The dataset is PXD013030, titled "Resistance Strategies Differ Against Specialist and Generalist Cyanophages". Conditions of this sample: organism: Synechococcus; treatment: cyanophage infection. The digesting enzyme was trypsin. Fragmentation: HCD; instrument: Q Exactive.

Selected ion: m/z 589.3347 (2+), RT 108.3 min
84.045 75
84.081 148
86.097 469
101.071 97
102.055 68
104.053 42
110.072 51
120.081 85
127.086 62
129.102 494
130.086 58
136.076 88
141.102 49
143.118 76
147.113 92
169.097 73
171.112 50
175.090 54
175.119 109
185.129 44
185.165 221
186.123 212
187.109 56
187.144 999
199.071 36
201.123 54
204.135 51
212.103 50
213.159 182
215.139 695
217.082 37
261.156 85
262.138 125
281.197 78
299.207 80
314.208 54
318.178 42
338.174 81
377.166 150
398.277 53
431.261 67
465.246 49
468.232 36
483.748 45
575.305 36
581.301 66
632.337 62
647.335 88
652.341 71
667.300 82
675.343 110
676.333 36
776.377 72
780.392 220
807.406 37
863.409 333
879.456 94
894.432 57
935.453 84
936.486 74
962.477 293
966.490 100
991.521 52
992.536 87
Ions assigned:
147.113  y1
261.156  y2
667.300  y5
780.392  y6
879.456  y7
992.536  y8
186.123  b2
299.207  b3
398.277  b4
129.102  y1-H2O
130.086  y1-NH3
169.097  b2-NH3
281.197  b3-H2O
84.081  immonium K-NH3
86.097  immonium L/I
120.081  immonium F
Peptide matches:
* GKLVLSD(+57.02)FNK, unlikely
Measured neutral mass: 1176.655 Da